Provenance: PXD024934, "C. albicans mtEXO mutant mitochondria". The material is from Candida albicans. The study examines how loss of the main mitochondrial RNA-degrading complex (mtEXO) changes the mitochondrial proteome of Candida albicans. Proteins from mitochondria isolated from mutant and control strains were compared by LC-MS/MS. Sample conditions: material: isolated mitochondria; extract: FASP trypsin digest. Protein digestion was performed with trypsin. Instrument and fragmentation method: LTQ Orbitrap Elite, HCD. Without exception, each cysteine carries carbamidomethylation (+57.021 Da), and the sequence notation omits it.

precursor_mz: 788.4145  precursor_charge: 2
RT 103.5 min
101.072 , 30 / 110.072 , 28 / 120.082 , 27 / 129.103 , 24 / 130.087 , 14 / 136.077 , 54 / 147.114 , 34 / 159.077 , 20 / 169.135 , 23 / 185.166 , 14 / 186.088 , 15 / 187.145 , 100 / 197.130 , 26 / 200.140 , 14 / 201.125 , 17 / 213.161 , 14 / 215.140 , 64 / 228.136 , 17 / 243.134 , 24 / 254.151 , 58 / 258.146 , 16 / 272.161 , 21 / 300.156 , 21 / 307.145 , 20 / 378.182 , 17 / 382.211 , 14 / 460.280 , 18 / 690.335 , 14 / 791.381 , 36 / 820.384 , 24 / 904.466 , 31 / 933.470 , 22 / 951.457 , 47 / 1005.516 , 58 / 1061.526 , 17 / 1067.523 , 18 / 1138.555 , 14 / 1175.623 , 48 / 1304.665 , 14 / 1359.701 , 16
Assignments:
147.114  y1 +K
460.280  y4 +ALE
690.335  y6 +DD
791.381  y7 +T
904.466  y8 +L
1005.516  y9 +T
1175.623  y11 +GL
1304.665  y12 +E
159.077  b2 +AS
272.161  b3 +L
129.103  y1-H2O
130.087  y1-NH3
258.146  y2-H2O
254.151  b3-H2O
300.156  internal LEG
Peptide matches:
- ASLEGLTLTDDALEK, 99%
Monoisotopic mass: 1574.8039 Da | Mass error: +6.7 ppm | Matched intensity: 39% | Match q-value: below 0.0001 | Protein match: RuvB-like helicase 1 (RVB1, Q5A0W7) | Location: 383-397 | Precursor neutral mass: 1574.814 Da | Stretches of unproven order: A1-S2, G5-L6, A12-E14
Probable co-eluting peptide: TIGGALQISDNSELR (2+, m/z 787.41): b2 215.140, y7 820.384, y8 933.470, y9 1061.526, y13 1359.701